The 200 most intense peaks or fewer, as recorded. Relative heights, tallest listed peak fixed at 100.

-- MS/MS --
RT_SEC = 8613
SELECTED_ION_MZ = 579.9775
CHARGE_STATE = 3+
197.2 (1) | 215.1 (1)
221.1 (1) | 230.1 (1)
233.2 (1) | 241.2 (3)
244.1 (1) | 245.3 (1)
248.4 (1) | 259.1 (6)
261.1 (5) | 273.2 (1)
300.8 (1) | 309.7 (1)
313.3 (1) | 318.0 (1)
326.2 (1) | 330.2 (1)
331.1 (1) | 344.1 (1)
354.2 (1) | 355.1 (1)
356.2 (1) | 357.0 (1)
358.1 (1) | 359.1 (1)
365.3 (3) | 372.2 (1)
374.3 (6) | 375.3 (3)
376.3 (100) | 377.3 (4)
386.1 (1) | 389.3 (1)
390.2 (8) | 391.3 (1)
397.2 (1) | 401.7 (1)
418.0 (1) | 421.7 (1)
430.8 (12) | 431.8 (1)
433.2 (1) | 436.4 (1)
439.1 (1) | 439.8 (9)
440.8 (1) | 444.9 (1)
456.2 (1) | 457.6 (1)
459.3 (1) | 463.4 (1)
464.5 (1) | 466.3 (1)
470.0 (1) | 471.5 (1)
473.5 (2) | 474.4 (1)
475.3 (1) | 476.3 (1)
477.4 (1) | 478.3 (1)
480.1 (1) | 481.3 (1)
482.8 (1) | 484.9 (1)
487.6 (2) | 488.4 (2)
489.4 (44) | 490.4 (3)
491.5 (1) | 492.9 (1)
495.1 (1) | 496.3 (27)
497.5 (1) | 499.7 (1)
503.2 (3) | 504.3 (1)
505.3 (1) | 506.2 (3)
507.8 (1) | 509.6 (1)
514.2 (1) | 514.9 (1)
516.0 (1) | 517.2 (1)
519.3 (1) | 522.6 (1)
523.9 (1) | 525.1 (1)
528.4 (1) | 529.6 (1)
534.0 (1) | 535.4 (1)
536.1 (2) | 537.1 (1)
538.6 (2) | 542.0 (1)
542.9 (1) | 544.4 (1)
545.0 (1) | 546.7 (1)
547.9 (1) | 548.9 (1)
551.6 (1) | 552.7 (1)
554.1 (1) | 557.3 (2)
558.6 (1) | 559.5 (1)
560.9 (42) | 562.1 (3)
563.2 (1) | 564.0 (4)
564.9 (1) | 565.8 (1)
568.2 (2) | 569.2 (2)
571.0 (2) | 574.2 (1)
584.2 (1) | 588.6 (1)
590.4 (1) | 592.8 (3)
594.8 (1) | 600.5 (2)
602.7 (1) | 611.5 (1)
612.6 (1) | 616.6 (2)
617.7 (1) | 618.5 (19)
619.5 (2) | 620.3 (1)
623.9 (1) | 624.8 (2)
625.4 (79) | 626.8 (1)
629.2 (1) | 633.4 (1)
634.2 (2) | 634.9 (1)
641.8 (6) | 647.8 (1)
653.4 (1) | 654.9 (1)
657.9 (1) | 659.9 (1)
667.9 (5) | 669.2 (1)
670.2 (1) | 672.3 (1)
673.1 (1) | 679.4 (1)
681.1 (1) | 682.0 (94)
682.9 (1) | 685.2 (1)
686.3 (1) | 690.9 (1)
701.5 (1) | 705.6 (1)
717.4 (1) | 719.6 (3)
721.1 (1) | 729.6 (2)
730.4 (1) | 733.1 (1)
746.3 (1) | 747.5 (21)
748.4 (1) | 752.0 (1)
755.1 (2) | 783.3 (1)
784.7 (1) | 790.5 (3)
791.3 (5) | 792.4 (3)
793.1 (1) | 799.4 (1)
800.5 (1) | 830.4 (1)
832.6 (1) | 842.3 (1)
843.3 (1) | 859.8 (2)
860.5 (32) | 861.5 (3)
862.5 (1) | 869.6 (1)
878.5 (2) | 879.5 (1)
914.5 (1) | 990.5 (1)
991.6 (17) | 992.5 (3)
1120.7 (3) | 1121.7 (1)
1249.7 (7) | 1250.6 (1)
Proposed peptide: [TMT6plex]-C[Carbamidomethyl]DEILMEEIK[TMT6plex]
Reliability: almost certain, 99%
Mods: a TMT 6/10/11-plex tag on the N-terminus, carbamidomethylation on C1 and a TMT 6/10/11-plex tag on K10
Error: +0.7 ppm
Backbone bonds with an ion: 6 of 9
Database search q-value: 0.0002
Protein's organism: Homo sapiens
Neutral mass: 1736.911 Da
What each peak is:
- 376.3: y1
- 489.4: y2
- 618.5: y3
- 747.5: y4
- 878.5: y5
- 439.8: y5²⁺
- 390.2: b1
- 860.5: b5
- 1120.7: b7
- 560.9: b7²⁺
- 1249.7: b8
- 625.4: b8²⁺
- 682.0: b9²⁺
- 430.8: b5²⁺ or y5-H2O²⁺
- 496.3: y6²⁺ or b6²⁺
- 991.6: b6 or y6
- 377.3: y1 M+1
- 391.3: b1 M+1
- 490.4: y2 M+1
- 619.5: y3 M+1
- 748.4: y4 M+1
- 879.5: y5 M+1
- 1121.7: b7 M+1
- 1250.6: b8 M+1

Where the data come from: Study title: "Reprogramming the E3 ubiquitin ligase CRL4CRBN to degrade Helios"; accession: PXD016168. Source organism: Homo sapiens. Experimental condition: run type: fraction series; strain: Jurkat; material: cells; health: T-cell acute lymphoblastic leukemia cell line; time: 4 hours; tmt channels: vehicle (DMSO) x3, ALV1 1 µM, ALV2 1 µM; fraction: 20. The sample was digested using trypsin. Fragmentation by CID; spectra measured on Orbitrap Fusion Lumos. Fragments were measured at unit resolution, so match them within 0.5 m/z.